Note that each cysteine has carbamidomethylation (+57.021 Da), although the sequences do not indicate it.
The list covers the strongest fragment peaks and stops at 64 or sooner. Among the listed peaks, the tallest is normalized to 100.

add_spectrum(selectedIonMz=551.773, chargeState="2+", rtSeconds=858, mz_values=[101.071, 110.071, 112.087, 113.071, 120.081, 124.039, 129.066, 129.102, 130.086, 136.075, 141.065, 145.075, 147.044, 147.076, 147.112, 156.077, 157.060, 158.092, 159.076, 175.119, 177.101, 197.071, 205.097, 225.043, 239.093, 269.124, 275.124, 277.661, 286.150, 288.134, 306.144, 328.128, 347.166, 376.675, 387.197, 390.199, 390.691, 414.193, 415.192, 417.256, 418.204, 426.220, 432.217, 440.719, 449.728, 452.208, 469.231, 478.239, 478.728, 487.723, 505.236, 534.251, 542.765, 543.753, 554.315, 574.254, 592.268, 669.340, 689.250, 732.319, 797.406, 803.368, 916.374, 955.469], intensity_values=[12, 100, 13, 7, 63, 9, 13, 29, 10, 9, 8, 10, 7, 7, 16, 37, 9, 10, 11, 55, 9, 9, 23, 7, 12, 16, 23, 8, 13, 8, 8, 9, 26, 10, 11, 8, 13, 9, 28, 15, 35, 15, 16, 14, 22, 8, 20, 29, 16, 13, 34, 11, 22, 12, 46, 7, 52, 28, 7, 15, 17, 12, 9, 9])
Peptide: FGTQDHNRK (prob. 99%)
Modifications: none
Formula: C46H71N17O15
Calculated monoisotopic mass: 1101.5316 Da
Cleavages seen: 7 of 8
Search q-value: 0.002
Cleavage: one end was not made by the enzyme
Stretches of unproven order: N7-R8
Marked peaks: 101.071 imm Q, 110.071 imm H, 112.087 imm R-NH3, 120.081 imm F, 129.102 y1-H2O, 130.086 y1-NH3, 141.065 internal-GT-H2O, 147.112 y1, 159.076 internal-GT, 177.101 a2, 205.097 b2, 277.661 y4++, 288.134 b3-H2O, 306.144 b3, 390.199 y6-H2O++, 390.691 y6-NH3++, 417.256 y3, 440.719 y7-H2O++, 449.728 y7++, 469.231 y8-H2O++, 478.239 y8++, 542.765 precursor-H2O++, 554.315 y4, 669.340 y5, 797.406 y6, 955.469 y8

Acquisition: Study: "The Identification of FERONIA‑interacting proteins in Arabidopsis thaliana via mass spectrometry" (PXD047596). In terms of species, the sample is from Arabidopsis thaliana. Protease for the digest: trypsin. These are HCD spectra acquired on Q Exactive HF-X.